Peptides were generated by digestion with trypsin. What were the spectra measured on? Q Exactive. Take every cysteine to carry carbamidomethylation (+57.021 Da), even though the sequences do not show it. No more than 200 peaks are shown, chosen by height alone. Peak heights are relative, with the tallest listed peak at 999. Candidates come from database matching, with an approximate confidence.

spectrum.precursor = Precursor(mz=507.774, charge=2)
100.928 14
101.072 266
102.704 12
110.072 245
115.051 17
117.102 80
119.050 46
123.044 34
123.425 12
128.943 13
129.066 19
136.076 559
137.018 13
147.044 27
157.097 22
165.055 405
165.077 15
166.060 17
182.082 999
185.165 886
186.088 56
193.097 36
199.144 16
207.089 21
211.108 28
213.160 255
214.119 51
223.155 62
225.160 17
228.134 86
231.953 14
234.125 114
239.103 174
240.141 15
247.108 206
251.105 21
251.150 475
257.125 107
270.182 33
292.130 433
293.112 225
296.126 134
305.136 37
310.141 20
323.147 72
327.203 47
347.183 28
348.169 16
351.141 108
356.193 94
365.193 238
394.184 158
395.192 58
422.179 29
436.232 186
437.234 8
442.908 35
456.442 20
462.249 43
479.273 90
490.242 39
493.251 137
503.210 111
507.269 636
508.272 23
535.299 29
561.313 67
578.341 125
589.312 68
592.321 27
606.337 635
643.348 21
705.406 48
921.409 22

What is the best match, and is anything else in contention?
1) LHNAAVVQY | almost certain, 99%

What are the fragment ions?
182.08: y1
606.34: b6
136.08: Y immonium
251.15: b2
292.13: y2-H2O
101.07: Q immonium
110.07: H immonium
365.19: b3
293.11: y2-NH3
436.23: b4
394.18: internal HNAA
578.34: a6
257.13: internal NAA
356.19: internal NAAV
228.13: internal VQ
323.15: internal HNA
589.31: b6-NH3
223.16: a2
186.09: internal NA
705.41: b7
327.20: internal VVQ
490.24: b5-NH3
270.18: internal AVV
347.18: b3-H2O
310.14: y2
199.14: internal VV
348.17: b3-NH3
437.23: b4 isotope

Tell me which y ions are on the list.
y1 and y2.